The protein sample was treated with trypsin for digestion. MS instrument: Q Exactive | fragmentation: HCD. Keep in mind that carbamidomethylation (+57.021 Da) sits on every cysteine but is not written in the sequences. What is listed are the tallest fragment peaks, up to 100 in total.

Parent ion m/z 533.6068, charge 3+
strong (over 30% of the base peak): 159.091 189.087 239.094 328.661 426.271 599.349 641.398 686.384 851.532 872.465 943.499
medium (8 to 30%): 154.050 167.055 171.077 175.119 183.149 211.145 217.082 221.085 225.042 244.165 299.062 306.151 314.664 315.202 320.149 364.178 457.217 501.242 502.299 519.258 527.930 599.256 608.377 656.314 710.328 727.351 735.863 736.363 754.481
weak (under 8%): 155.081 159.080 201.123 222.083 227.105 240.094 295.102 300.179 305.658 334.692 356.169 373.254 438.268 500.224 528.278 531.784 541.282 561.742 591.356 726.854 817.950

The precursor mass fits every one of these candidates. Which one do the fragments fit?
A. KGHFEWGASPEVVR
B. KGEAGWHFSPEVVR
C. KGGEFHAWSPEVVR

Final answer: C, KGGEFHAWSPEVVR. The b and y ion matches total 8 for A, 8 for B and 15 for C.

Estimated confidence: confident
What each peak is:
mz,ion
175.119,y(1)
373.254,y(3)
502.299,y(4)
599.349,y(5)
300.179,y(5)^2
686.384,y(6)
872.465,y(7)
943.499,y(8)
735.863,y(13)^2
519.258,b(5)
656.314,b(6)
328.661,b(6)^2
727.351,b(7)
364.178,b(7)^2
457.217,b(8)^2
334.692,y(6)-H2O^2
531.784,y(9)-H2O^2
726.854,y(13)-H2O^2
501.242,b(5)-H2O
320.149,b(6)-NH3^2
710.328,b(7)-NH3
527.930,prec-NH3^3
227.105,int(PE)
356.169,int(FHA)
159.091,W immonium
736.363,y(13)^2 isotope